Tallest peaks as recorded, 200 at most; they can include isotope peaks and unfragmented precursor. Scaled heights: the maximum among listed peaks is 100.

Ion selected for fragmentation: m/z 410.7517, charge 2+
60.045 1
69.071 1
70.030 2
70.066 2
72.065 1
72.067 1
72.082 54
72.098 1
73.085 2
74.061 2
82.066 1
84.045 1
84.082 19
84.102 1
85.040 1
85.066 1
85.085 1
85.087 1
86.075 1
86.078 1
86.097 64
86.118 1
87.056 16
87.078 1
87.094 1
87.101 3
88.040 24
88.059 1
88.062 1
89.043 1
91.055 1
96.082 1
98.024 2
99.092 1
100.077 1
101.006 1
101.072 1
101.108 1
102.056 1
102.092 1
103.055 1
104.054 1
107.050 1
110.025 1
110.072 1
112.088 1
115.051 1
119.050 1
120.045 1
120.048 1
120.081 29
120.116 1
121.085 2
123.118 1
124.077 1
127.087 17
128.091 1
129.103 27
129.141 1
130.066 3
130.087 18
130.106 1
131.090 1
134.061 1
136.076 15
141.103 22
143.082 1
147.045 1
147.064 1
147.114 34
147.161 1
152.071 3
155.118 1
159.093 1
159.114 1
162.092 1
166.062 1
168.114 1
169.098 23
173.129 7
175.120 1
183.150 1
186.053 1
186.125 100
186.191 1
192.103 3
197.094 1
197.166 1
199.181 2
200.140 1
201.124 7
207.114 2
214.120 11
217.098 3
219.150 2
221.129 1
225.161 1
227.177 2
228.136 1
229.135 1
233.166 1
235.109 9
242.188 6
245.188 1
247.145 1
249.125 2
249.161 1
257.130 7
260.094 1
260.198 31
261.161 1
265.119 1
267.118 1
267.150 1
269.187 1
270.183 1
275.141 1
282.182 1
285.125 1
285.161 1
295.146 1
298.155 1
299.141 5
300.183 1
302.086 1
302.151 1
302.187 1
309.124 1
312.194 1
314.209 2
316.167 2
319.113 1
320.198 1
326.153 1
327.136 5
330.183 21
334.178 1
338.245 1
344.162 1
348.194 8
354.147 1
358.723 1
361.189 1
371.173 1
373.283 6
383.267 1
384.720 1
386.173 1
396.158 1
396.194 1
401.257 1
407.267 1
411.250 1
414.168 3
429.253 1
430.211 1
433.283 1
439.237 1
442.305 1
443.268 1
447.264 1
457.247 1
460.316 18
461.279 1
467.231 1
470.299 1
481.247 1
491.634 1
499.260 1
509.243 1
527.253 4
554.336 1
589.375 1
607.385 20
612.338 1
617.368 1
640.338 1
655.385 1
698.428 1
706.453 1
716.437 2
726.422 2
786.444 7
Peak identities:
60.045: imm S
72.082: imm V
73.085: imm V+i
84.082: imm K-NH3
86.097: imm L/I
87.056: a1
101.108: imm K
120.081: imm F
121.085: imm F+i
129.103: y1-H2O
130.087: y1-NH3
131.090: y1-NH3+i
147.114: y1
173.129: internal SI-CO
186.125: a2
197.094: b2-NH3
199.181: internal IL-CO
201.124: internal SI
207.114: internal FS-CO
214.120: b2
217.098: internal FS-H2O
219.150: internal VF-CO
227.177: internal IL
235.109: internal FS
242.188: y2-H2O
247.145: internal VF
260.198: y2
314.209: internal SIL
316.167: internal VFS-H2O
330.183: internal FSI-H2O
334.178: internal VFS
344.162: b3-NH3
348.194: internal FSI
361.189: b3
373.283: y3
430.211: b4-H2O
442.305: y4-H2O
447.264: internal VFSI
460.316: y4
461.279: internal FSIL
589.375: y5-H2O
607.385: y5
706.453: y6
Match: NVFSILK (99%)
Chemical formula: C39H65N9O10; Calculated mass: 819.4854 Da; Precursor error: +4.1 ppm; Bonds covered: 6 of 6; Precursor neutral mass: 819.489 Da

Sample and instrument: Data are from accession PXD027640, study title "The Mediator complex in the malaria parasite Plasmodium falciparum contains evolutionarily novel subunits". Source organism: Plasmodium falciparum 3D7. Experimental condition: strain: 3D7; genotype: PfMed31 HA-tagged; treatment: bait: PfMed31-HA. Protein cleavage by trypsin. The instrument used was Q Exactive.